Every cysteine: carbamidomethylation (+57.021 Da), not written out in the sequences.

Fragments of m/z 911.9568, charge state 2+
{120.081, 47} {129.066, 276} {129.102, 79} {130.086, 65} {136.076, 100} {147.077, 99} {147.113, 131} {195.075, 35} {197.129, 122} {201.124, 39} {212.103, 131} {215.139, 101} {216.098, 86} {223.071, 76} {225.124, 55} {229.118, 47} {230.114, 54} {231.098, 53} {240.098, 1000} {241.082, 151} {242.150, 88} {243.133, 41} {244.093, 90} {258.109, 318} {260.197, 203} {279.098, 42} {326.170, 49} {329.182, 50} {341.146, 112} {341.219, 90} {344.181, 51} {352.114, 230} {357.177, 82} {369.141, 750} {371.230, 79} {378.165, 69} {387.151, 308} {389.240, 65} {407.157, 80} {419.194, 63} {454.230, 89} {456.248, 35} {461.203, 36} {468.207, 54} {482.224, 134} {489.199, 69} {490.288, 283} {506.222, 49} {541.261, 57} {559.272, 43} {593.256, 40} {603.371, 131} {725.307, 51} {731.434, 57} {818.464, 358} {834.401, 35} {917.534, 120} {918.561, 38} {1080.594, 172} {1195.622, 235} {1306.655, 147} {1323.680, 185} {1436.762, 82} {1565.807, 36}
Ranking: {"EQEIQDYVSQITELK": "99%"}
Molecular formula: C79H127N19O30 | Precursor error: -0.3 ppm | Explained intensity: 79% | Backbone bonds with an ion: 13 of 14 | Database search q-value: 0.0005 | Precursor neutral mass: 1821.899 Da | Order not shown by the fragments: E1-Q2
Annotated peaks: 129.102 y1-H2O, 130.086 y1-NH3, 136.076 Y immonium, 147.113 y1, 197.129 IT-H2O internal, 215.139 IT internal, 216.098 SQ internal, 225.124 EI-H2O internal, 230.114 a2, 231.098 TE internal, 240.098 b2-H2O, 241.082 b2-NH3, 242.150 IQ internal, 243.133 EI internal, 244.093 QD internal, 258.109 b2, 260.197 y2, 279.098 DY internal, 326.170 ITE-H2O internal, 329.182 SQI internal, 344.181 ITE internal, 357.177 IQD internal, 369.141 b3-H2O, 371.230 y3-H2O, 378.165 DYV internal, 387.151 b3, 389.240 y3, 407.157 QDY internal, 482.224 b4-H2O, 490.288 y4, 506.222 QDYV internal, 603.371 y5, 725.307 b6-H2O, 731.434 y6, 818.464 y7, 917.534 y8, 1080.594 y9, 1195.622 y10, 1306.655 y11-NH3, 1323.680 y11, 1436.762 y12, 1565.807 y13

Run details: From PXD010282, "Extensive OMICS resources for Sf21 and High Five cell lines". Species in the dataset: Spodoptera frugiperda and Trichoplusia ni. The sample: strain: Sf21; material: cells; extract: tryptic peptides, high pH reversed-phase prefractionated; method: MaxQuant Andromeda peak list, HCD FTMS. enzyme=trypsin. The software merged each recognised isotope cluster into one peak at charge 1.